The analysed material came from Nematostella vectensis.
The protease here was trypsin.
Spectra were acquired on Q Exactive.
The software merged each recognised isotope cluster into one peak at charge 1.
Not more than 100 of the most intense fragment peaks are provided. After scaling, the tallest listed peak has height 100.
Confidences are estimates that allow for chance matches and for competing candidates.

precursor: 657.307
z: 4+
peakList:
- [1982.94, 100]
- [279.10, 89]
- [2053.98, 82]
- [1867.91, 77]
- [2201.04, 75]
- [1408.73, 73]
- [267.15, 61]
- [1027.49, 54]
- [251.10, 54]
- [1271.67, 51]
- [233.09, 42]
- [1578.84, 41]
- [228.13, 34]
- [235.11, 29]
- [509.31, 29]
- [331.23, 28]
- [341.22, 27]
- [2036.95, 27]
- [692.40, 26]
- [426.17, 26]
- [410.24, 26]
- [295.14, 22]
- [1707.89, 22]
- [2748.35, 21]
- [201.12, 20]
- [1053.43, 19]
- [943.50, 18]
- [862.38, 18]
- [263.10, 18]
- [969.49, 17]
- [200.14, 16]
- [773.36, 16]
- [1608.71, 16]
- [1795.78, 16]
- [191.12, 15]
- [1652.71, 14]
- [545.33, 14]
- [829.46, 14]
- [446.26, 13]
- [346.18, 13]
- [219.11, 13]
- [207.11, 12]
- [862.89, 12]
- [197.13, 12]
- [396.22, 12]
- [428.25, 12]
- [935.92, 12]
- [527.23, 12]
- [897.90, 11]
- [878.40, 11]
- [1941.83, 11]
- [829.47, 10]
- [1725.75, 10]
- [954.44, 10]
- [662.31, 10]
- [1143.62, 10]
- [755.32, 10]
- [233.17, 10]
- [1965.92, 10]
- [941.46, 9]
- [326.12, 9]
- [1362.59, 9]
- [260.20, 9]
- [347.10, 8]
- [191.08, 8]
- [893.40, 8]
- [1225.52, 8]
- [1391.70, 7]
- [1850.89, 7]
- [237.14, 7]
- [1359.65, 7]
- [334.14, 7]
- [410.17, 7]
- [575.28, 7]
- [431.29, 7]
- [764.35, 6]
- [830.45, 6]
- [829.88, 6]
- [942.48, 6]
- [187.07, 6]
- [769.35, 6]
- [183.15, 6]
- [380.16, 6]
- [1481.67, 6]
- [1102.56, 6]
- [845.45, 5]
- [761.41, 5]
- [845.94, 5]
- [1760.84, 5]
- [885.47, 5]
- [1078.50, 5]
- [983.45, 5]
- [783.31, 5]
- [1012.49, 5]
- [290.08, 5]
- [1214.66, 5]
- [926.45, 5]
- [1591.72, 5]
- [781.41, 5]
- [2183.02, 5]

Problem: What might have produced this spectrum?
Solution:
- YDFFADC(cam)EGLHGASLNHFVDALK (confidence 99%)

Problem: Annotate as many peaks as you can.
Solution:
mz,ion
187.07,int AD
191.12,int FA-CO
200.14,int LN-CO
201.12,int SL
219.11,int FA
228.13,int LN
235.11,int DF-CO
251.10,a2
260.20,y2
263.10,int DF
267.15,int FF-CO
279.10,b2
290.08,int C(cam)E
295.14,int FF
331.23,y3
334.14,int FAD
347.10,int ADC(cam)
410.17,int DFF
426.17,b3
428.25,y4-H2O
446.26,y4
545.33,y5
692.40,y6
761.41,y14++
781.41,y15-NH3++
829.46,y7
943.50,y8
983.45,y18-NH3++
1027.49,y19++
1143.62,y10
1214.66,y11
1271.67,y12
1391.70,y13-NH3
1408.73,y13
1578.84,y15
1707.89,y16
1850.89,y17-NH3
1867.91,y17
1965.92,y18-NH3
1982.94,y18
2036.95,y19-NH3
2053.98,y19
2183.02,y20-H2O
2201.04,y20

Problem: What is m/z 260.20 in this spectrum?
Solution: m/z 260.20 represents y2, namely the last 2 residues (LK), charge 1+.

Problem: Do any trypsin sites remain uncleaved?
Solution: None present.

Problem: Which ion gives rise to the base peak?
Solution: The ion y18 accounts for m/z 1982.94: the last 18 residues (DCEGLHGASLNHFVDALK), charge 1+.